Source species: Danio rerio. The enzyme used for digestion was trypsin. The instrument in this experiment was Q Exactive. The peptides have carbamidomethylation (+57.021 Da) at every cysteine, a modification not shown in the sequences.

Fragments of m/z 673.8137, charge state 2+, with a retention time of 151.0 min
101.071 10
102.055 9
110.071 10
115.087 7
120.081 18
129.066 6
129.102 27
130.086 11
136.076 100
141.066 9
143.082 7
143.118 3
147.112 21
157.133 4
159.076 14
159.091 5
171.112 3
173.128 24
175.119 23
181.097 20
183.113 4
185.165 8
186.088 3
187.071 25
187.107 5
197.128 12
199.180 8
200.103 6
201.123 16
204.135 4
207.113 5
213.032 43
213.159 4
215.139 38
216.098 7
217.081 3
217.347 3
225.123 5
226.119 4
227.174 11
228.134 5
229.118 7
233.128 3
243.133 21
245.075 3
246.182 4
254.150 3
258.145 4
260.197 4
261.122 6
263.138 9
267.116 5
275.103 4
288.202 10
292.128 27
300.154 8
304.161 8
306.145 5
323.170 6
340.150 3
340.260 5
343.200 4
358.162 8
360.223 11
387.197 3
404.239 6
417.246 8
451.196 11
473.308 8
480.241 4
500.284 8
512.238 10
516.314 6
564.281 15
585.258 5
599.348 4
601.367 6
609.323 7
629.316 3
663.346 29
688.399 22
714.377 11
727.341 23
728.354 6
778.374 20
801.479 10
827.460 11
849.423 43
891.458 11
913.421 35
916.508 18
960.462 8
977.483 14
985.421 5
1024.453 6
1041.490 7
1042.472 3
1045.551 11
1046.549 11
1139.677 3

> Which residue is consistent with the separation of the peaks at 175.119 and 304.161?
It works out to 129.042, which fits glutamate (E) (residue mass 129.043).

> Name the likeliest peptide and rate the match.
AAYQWYLM(ox)ER - 0.99

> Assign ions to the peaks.
imm Q 101.071, imm E 102.055, a2 115.087, imm Y 136.076, b2 143.082, imm W 159.091, y1 175.119, y2 304.161, b3 306.145, y3-CH4SO 387.197, y3 451.196, y4-CH4SO 500.284, y7-H2O²⁺ 512.238, y4 564.281, y5-CH4SO 663.346, y5 727.341, y6-CH4SO 849.423, y6 913.421, y7-CH4SO 977.483, y7-NH3 1024.453, y7 1041.490
Probable co-eluting peptide: GEIEDLSQLNVK (2+, m/z 672.85): y1 147.112, b2 187.071, y2 246.182, b3 300.154, y3 360.223, y4 473.308, y5 601.367, y6 688.399, y7 801.479, y8 916.508, y9 1045.551